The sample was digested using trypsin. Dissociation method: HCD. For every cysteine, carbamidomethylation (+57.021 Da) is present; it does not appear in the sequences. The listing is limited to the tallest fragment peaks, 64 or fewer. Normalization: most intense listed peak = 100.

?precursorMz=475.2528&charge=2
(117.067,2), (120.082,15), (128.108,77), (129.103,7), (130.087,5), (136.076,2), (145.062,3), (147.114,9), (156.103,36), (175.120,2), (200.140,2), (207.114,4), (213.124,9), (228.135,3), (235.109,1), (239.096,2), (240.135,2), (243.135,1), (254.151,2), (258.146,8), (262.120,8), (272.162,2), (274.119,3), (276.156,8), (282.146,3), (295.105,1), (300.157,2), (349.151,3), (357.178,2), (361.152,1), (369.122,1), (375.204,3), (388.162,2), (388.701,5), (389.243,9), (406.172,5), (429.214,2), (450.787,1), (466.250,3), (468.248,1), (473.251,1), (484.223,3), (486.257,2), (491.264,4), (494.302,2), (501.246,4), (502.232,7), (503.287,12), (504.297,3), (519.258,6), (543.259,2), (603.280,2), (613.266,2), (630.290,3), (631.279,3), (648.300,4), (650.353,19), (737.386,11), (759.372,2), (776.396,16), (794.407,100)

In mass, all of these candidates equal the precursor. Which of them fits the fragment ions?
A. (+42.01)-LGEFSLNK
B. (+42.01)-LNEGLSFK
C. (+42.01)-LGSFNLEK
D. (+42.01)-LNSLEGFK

Option C. The matched b and y ions number 5 for A, 4 for B, 10 for C and 4 for D.

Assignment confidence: 99%
Peak labels:
117.067  internal GS-CO
120.082  Imm-F
128.108  a1
129.103  y1-H2O
130.087  y1-NH3
145.062  internal GS
147.114  y1
156.103  b1
200.140  internal NL-CO
207.114  internal SF-CO
213.124  b2
228.135  internal NL
235.109  internal SF
243.135  internal LE
258.146  y2-H2O
262.120  internal FN
272.162  a3
276.156  y2
282.146  b3-H2O
300.157  b3
349.151  internal SFN
357.178  internal NLE
375.204  internal FNL
388.701  y7-H2O 2+
389.243  y3
406.172  internal GSFN
429.214  b4-H2O
466.250  parent-H2O 2+
486.257  y4-NH3
503.287  y4
543.259  b5-H2O
650.353  y5
737.386  y6
776.396  y7-H2O
794.407  y7